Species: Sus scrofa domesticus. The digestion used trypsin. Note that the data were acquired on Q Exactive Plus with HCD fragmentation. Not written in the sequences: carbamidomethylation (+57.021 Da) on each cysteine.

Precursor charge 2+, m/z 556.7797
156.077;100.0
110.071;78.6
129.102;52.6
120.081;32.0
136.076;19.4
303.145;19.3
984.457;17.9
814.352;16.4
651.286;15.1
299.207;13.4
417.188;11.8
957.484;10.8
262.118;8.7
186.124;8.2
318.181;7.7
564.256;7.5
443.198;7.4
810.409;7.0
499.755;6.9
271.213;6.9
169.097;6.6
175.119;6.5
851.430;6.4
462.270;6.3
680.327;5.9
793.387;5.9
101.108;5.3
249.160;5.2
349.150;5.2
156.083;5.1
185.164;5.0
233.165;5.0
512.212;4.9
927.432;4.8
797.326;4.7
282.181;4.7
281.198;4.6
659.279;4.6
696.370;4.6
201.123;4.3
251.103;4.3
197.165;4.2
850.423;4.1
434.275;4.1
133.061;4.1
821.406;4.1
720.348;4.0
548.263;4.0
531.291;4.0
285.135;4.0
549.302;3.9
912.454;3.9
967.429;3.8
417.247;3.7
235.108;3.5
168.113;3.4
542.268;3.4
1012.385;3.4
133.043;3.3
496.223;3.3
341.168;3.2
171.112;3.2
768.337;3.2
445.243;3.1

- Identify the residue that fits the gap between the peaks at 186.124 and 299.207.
  The observed gap, 113.083, agrees with the residue mass of leucine or isoleucine (L/I), 113.084.

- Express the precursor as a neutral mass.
  The neutral mass is 1111.545 Da, from (m/z − 1.00728) × 2.

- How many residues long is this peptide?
  Residues: 9.

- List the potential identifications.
  KGIYSFNFH
Reliability: 99%

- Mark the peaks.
  a1+ 101.11 | H immonium 110.07 | F immonium 120.08 | Y immonium 136.08 | y1+ 156.08 | b2-H2O+ 168.11 | b2-NH3+ 169.10 | internal-GI 171.11 | b2+ 186.12 | internal-SF 235.11 | internal-YS 251.10 | internal-FN 262.12 | a3+ 271.21 | b3-H2O+ 281.20 | b3-NH3+ 282.18 | y2-H2O+ 285.14 | b3+ 299.21 | y2+ 303.15 | internal-SFN 349.15 | y3+ 417.19 | a4+ 434.28 | b4-NH3+ 445.24 | b4+ 462.27 | internal-YSFN 512.21 | b5-H2O+ 531.29 | precursor-NH3++ 548.26 | b5+ 549.30 | y4+ 564.26 | y5+ 651.29 | b6+ 696.37 | b7-NH3+ 793.39 | y6-NH3+ 797.33 | b7+ 810.41 | y6+ 814.35 | y7+ 927.43 | b8+ 957.48 | y8-NH3+ 967.43 | y8+ 984.46

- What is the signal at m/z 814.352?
  The peak at m/z 814.352 belongs to y6+, i.e. the last 6 residues (YSFNFH), charge 1+.

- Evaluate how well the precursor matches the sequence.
  The calculated value is m/z 556.7798, and the resulting error is -0.2 ppm.

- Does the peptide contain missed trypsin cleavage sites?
  Uncut after K1; total 1.